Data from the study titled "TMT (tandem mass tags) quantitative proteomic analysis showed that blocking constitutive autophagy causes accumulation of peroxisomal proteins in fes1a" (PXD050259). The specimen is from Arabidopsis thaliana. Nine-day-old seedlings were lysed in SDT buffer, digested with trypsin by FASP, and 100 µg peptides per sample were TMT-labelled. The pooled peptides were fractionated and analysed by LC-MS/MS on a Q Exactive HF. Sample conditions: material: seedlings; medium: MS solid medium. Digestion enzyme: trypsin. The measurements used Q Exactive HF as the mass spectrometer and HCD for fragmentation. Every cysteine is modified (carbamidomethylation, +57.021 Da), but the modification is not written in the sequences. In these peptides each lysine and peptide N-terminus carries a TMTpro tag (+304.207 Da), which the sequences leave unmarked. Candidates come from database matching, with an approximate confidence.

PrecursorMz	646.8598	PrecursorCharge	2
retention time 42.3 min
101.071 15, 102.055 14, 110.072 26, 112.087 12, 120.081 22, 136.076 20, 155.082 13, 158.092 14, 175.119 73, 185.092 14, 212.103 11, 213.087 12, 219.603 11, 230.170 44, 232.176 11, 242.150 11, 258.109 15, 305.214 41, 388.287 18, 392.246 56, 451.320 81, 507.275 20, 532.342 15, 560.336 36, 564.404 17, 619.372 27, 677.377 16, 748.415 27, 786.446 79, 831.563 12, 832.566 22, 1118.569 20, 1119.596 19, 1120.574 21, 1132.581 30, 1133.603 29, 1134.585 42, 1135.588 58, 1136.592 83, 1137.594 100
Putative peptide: SDLGALQER
Certainty: almost certain, 99%
Chemical formula: C48[13C]7H94N14[15N]2O19 | Precursor mass error: -0.5 ppm | Bonds covered: 5 of 8 | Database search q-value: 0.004 | Measured neutral mass: 1291.705 Da | Cleavage: one end was not made by the enzyme | Order taken from the database: L3-G4, L6-E8
Ion assignments: 786.446 = y7, 175.119 = y1, 392.246 = b1, 305.214 = cleaved tag, 748.415 = b5, 507.275 = b2, 677.377 = b4, 101.071 = Q immonium, 158.092 = y1-NH3, 102.055 = E immonium, 112.087 = R-NH3 immonium, 242.150 = int LGA